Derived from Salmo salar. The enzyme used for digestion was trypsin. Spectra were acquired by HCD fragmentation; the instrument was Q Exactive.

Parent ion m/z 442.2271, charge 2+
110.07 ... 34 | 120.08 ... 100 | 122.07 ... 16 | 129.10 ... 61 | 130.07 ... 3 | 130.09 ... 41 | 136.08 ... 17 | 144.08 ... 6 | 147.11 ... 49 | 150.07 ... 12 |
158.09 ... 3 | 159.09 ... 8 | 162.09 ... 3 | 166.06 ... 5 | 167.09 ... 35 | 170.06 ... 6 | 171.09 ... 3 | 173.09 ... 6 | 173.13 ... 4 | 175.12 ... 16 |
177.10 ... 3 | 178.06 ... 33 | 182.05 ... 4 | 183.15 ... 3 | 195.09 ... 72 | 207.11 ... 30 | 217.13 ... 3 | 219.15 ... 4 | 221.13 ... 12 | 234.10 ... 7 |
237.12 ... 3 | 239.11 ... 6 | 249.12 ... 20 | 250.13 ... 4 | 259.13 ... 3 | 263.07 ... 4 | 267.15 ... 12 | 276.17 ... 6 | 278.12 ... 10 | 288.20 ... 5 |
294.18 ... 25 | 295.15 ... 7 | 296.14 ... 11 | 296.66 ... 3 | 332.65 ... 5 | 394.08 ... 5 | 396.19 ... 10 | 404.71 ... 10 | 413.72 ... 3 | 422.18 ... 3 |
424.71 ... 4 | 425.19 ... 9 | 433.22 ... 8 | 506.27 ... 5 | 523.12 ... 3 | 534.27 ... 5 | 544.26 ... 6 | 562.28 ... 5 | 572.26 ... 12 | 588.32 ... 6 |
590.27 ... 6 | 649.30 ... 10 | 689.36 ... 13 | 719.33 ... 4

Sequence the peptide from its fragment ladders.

From precursor m/z 442.2271 and charge 2+, the neutral mass comes to 882.440 Da.

y series, reading in from the C-terminus, initial value water plus a proton (19.018):
y1 147.11: +128.09 = K
y2 294.18: +147.07 = F
y4 588.32: +294.14 = tentatively F + F
y5 689.36: +101.04 = T
MH+ minus the last y ion: 194.09 = possibly G + H, or P + P

Starting from a proton (1.007), the b series reads from the N-terminus:
b2 195.09: +194.08 = possibly G + H
b3 296.14: +101.05 = T
b5 590.27: +294.13 = tentatively F + F
What remains between the final b ion and the whole peptide (MH+, less water)? 275.17 = possibly F + K

That gives [194.08 Da]T[294.13 Da]FK; these steps do not settle the rest.

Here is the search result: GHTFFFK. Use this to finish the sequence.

GH accounts for the 194.08 gap (calc. 194.080).
FF accounts for the 294.13 gap (calc. 294.137).
Total: 882.439 Da calculated, 882.440 Da from the precursor.

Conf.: very strong
Fragment annotation: imm. F at 120.08; b2 at 195.09; y1-H2O at 129.10; y1 at 147.11; y1-NH3 at 130.09; a2 at 167.09; imm. H at 110.07; y2 at 294.18; int. TF at 249.12; y5 at 689.36; int. TF-CO at 221.13; b5-H2O at 572.26; int. FF-CO at 267.15; b3 at 296.14; b3-H2O at 278.12; int. TFF at 396.19; y6-H2O++ at 404.71; b4-H2O at 425.19; prec-H2O++ at 433.22; int. FF at 295.15; b5 at 590.27; y4 at 588.32; int. HT at 239.11; y2-H2O at 276.17; a5 at 562.28; b6-H2O at 719.33; y6++ at 413.72